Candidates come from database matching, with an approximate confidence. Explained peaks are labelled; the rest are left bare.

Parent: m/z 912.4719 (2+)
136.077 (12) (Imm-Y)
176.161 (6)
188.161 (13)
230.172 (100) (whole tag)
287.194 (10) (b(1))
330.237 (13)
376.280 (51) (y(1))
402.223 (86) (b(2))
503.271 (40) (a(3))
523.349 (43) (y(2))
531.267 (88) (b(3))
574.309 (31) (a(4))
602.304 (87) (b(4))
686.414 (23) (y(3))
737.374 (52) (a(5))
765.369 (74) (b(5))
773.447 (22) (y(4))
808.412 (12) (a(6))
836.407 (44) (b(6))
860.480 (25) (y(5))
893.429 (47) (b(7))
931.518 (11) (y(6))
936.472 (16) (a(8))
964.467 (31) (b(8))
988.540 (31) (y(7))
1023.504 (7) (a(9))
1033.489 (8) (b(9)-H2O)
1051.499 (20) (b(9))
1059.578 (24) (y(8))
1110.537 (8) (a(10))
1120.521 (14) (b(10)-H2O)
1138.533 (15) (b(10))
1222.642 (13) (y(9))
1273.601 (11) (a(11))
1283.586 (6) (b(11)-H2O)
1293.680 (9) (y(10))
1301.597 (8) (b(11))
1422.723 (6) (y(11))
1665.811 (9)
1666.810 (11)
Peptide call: (+229.16)-GDEAYAGASSYFK(+229.16), probability 99%
Modified residues: a TMT 6/10/11-plex tag on the N-terminus and a TMT 6/10/11-plex tag on K13
Chemical formula: C77[13C]8H124N16[15N]2O26
Theoretical neutral mass: 1822.9143 Da
Intensity explained: 95%
Bond coverage: 12 of 12
Source protein: Tryptophanase (tnaA, Q24Q61)
Species: Desulfitobacterium hafniense

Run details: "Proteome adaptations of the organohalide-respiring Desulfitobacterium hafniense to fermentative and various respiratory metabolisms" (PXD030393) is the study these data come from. The sample was obtained from Desulfitobacterium hafniense DCB-2. The protease here was trypsin. Fragmentation: HCD; instrument: Orbitrap Fusion Lumos.